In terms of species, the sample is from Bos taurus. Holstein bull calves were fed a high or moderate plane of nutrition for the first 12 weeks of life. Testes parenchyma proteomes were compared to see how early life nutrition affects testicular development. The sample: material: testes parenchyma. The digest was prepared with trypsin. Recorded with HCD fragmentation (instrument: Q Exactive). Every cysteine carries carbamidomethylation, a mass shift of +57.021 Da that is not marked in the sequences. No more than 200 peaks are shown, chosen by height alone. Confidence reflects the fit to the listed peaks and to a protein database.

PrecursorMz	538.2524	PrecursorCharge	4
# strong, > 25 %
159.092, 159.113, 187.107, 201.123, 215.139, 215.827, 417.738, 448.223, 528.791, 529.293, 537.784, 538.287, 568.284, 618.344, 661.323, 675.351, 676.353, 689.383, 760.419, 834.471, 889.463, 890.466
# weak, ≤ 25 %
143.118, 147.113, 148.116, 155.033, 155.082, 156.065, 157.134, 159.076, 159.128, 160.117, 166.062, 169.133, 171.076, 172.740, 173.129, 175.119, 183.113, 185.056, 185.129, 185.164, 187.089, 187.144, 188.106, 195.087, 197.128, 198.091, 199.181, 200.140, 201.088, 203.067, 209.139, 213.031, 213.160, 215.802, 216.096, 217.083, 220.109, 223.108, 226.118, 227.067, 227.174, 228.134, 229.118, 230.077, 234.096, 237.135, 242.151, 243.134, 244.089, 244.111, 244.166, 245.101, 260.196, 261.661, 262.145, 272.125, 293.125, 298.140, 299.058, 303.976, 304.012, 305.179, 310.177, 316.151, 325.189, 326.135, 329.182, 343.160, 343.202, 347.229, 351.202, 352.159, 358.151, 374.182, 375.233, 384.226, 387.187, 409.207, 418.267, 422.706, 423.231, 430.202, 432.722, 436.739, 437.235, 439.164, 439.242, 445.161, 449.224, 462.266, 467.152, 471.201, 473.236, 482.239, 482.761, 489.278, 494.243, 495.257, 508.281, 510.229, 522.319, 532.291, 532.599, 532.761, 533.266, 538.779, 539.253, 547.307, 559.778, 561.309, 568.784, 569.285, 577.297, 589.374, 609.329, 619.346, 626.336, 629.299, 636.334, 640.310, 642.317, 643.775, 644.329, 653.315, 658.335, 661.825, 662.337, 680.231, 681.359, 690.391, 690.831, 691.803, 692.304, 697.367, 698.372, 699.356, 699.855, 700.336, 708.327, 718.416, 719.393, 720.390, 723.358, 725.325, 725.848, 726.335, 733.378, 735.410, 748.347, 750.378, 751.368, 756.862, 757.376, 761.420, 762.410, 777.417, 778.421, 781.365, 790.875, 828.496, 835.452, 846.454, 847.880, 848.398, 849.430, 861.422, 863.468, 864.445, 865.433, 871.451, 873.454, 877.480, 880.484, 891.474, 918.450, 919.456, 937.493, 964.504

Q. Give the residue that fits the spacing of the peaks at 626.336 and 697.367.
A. With a residue mass of 71.037, alanine (A) matches the gap of 71.031.

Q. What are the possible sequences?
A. LDNLDEEWATEHAHQVSR (almost certain)

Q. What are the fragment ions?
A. {"159.092": "Imm-W", "568.284": "y10²⁺", "201.123": "a2", "661.323": "y11²⁺", "568.784": "y10²⁺ 13C", "229.118": "b2", "532.761": "y9²⁺", "533.266": "y9²⁺ 13C", "175.119": "y1", "697.367": "y6", "847.880": "y14²⁺", "661.825": "y11²⁺ 13C", "626.336": "y5", "725.848": "y12²⁺", "343.160": "b3", "409.207": "y7-NH3²⁺", "482.239": "y8²⁺", "698.372": "y6 13C", "559.778": "y10-NH3²⁺", "781.365": "y13-H2O²⁺", "569.285": "y10²⁺ 13C2", "489.278": "y4", "343.202": "y3-H2O", "473.236": "y8-H2O²⁺", "326.135": "b3-NH3"}
Likely co-fragmented peptide: SVEAAAELSAK (2+), giving y1 147.113, b2 187.107, y3 305.179, b3 316.151, b4 387.187, y4 418.267, y5 547.307, y6 618.344, y7 689.383, y8 760.419, y9 889.463